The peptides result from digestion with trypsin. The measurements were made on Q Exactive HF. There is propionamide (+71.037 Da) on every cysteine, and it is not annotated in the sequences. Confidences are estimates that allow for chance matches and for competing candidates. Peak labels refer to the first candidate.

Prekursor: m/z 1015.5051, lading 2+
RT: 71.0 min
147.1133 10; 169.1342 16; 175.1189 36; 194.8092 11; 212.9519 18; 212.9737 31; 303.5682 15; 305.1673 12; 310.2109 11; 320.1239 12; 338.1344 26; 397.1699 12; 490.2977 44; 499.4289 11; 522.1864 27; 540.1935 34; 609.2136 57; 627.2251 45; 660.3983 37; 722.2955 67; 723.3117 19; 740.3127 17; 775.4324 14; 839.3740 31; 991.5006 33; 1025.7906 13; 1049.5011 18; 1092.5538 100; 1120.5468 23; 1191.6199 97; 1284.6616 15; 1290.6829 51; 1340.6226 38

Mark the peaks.
175.1189,y1 +R
490.2977,y4 +TTI
660.3983,y6 +GI
775.4324,y7 +D
991.5006,y9 +SE
1092.5538,y10 +T
1191.6199,y11 +V
1290.6829,y12 +V
338.1344,b3 +[Gln->pyro-Glu]-QPE
540.1935,b5 +SD
627.2251,b6 +S
740.3127,b7 +L
839.3740,b8 +V
320.1239,b3-H2O
522.1864,b5-H2O
609.2136,b6-H2O
722.2955,b7-H2O

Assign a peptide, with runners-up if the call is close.
[Gln->pyro-Glu]-QPESDSLVVTSEDGITTIR, good

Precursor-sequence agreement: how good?
That is an error of +5.2 ppm, since the calculated m/z is 1015.4998.

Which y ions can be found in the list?
y1, y4, y6, y7, y9, y10, y11 and y12.

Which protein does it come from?
Enoyl-CoA delta isomerase 2 (ECI2, A0AAA9TZC7), residues 135 to 153.